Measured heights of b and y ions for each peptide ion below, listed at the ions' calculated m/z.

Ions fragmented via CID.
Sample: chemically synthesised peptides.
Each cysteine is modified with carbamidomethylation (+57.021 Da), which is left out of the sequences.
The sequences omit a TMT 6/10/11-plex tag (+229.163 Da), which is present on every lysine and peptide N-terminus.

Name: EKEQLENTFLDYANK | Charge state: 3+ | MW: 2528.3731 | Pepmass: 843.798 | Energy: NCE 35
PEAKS
mz:359.213 int:200 [b1]
mz:376.276 int:1100 [y1]
mz:423.260 int:600 [b3 2+]
mz:487.290 int:700 [b4 2+]
mz:490.319 int:2099 [y2]
mz:543.832 int:900 [b5 2+]
mz:561.356 int:2500 [y3]
mz:608.353 int:2500 [b6 2+]
mz:665.374 int:2300 [b7 2+]
mz:715.898 int:300 [b8 2+]
mz:716.471 int:3200 [b2]
mz:724.419 int:5497 [y4]
mz:778.912 int:200 [y11 2+]
mz:789.432 int:4899 [b9 2+]
mz:839.446 int:200 [y5]
mz:845.513 int:200 [b3]
mz:903.488 int:9999 [b11 2+]
mz:952.530 int:2400 [y6]
mz:973.572 int:300 [b4]
mz:985.020 int:1700 [b12 2+]
mz:1020.538 int:2400 [b13 2+]
mz:1077.560 int:900 [b14 2+]
mz:1086.091 int:300 [y14 2+]
mz:1086.656 int:800 [b5]
mz:1099.599 int:1200 [y7]
mz:1200.646 int:600 [y8]
mz:1215.698 int:500 [b6]
mz:1314.689 int:500 [y9]
mz:1329.741 int:200 [b7]
mz:1430.789 int:200 [b8]
mz:1443.732 int:200 [y10]
//

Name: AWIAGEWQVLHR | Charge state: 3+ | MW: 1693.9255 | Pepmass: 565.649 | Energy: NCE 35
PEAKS
mz:175.119 int:900 [y1]
mz:262.669 int:200 [y4 2+]
mz:301.207 int:300 [b1]
mz:312.178 int:2199 [y2]
mz:326.698 int:300 [y5 2+]
mz:419.738 int:1600 [y6 2+]
mz:425.262 int:5497 [y3]
mz:484.259 int:1700 [y7 2+]
mz:487.287 int:1200 [b2]
mz:512.770 int:1899 [y8 2+]
mz:524.330 int:6699 [y4]
mz:548.288 int:600 [y9 2+]
mz:600.371 int:3701 [b3]
mz:604.830 int:200 [y10 2+]
mz:652.389 int:5097 [y5]
mz:671.408 int:4299 [b4]
mz:697.870 int:200 [y11 2+]
mz:728.429 int:2400 [b5]
mz:760.914 int:2600 [b11 2+]
mz:838.468 int:2300 [y6]
mz:857.472 int:9999 [b6]
mz:967.511 int:300 [y7]
mz:1024.532 int:800 [y8]
mz:1043.551 int:1000 [b7]
mz:1095.569 int:200 [y9]
mz:1171.610 int:500 [b8]
mz:1270.678 int:200 [b9]
mz:1383.762 int:300 [b10]
//

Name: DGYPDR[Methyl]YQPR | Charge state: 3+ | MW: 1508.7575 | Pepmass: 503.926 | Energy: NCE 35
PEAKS
mz:175.119 int:200 [y1]
mz:272.172 int:600 [y2]
mz:282.150 int:200 [y4 2+]
mz:345.197 int:1100 [b1]
mz:367.209 int:9999 [y5 2+]
mz:400.230 int:400 [y3]
mz:402.219 int:500 [b2]
mz:473.249 int:500 [y7 2+]
mz:474.243 int:1000 [b6 2+]
mz:554.780 int:100 [y8 2+]
mz:555.775 int:500 [b7 2+]
mz:563.294 int:1500 [y4]
mz:565.282 int:2600 [b3]
mz:583.291 int:4099 [y9 2+]
mz:619.804 int:3899 [b8 2+]
mz:668.330 int:600 [b9 2+]
mz:777.362 int:3798 [b5]
//

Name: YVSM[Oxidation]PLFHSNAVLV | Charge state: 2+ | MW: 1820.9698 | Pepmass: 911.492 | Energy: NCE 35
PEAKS
mz:393.234 int:100 [b1]
mz:492.302 int:200 [b2]
mz:579.334 int:200 [b3]
mz:610.820 int:600 [b8 2+]
mz:622.329 int:300 [y11 2+]
mz:654.336 int:500 [b9 2+]
mz:711.358 int:900 [b10 2+]
mz:715.379 int:1800 [y13 2+]
mz:726.369 int:600 [b4]
mz:739.410 int:400 [y7]
mz:746.876 int:5297 [b11 2+]
mz:796.411 int:9999 [b12 2+]
mz:823.422 int:200 [b5]
mz:852.953 int:7597 [b13 2+]
mz:886.478 int:200 [y8]
mz:936.506 int:400 [b6]
mz:1083.575 int:900 [b7]
mz:1096.615 int:400 [y10]
mz:1220.634 int:500 [b8]
//

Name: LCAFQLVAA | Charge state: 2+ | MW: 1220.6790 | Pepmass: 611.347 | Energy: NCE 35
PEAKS
mz:849.449 int:4001 [b5]
mz:962.533 int:9999 [b6]
mz:1061.602 int:2001 [b7]
//